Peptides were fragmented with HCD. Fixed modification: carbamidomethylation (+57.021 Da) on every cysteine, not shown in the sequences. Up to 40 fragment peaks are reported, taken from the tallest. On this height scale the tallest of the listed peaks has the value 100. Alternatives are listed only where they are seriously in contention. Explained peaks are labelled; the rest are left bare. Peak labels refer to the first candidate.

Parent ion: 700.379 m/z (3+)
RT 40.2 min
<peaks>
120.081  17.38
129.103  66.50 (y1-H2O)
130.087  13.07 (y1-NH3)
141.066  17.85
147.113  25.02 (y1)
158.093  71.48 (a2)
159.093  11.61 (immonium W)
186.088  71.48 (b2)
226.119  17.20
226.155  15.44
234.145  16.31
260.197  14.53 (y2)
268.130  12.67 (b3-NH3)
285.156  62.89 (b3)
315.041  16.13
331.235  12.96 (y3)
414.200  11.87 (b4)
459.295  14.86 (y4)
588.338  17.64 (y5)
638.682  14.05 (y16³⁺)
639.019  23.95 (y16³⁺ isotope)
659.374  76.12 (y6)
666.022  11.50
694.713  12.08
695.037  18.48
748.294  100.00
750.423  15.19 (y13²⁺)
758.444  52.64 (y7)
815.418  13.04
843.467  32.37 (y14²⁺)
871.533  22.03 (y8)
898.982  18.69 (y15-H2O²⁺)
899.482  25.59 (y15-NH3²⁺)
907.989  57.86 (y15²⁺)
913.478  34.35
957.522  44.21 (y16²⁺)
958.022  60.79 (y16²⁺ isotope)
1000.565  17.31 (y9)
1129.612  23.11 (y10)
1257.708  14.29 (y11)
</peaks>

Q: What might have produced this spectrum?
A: NAVEWNKKEELVAEQALK, probability 0.99